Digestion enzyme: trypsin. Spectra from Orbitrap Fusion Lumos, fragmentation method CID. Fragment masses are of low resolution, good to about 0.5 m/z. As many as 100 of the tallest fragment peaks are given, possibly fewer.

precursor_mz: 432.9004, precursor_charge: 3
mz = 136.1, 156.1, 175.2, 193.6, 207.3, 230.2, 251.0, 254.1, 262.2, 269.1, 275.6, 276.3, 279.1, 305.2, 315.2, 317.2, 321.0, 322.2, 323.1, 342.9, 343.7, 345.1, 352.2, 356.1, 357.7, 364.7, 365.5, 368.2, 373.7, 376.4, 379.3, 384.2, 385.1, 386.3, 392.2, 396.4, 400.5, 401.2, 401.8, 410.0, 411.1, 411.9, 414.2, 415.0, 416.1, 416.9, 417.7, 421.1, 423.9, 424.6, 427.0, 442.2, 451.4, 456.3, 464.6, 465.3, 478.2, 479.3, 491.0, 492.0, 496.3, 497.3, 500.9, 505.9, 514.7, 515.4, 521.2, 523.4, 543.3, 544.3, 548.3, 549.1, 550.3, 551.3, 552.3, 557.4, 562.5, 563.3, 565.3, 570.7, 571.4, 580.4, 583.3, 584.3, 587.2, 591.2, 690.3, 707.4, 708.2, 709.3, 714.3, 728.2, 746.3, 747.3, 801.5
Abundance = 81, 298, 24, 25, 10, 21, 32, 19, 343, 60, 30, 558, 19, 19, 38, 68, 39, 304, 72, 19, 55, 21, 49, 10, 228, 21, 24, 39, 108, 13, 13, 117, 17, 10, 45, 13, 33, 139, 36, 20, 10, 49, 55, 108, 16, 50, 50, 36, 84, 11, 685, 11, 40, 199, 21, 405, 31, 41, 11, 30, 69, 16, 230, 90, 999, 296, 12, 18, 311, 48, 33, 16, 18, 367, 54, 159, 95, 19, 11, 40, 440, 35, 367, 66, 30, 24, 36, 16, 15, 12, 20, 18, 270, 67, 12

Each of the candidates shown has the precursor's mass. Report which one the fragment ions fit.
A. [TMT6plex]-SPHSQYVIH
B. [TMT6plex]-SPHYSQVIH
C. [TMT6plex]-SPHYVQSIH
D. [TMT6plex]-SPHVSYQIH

Selected: B, [TMT6plex]-SPHYSQVIH. b and y ions matched: 15 for A, 20 for B, 16 for C and 12 for D.

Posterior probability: 0.99
What each peak is: 136.1: immonium Y, 156.1: y1, 269.1: y2, 276.3: b3++, 317.2: b1, 357.7: b4++, 368.2: y3, 373.7: y6++, 401.2: b5++, 414.2: b2, 427.0: parent-H2O+++, 456.3: b6-H2O++, 465.3: b6++, 496.3: y4, 497.3: y4 M+1, 505.9: b7-H2O++, 514.7: b7++, 551.3: b3, 552.3: b3 M+1, 562.5: b8-H2O++, 571.4: b8++, 583.3: y5, 584.3: y5 M+1, 714.3: b4, 746.3: y6, 747.3: y6 M+1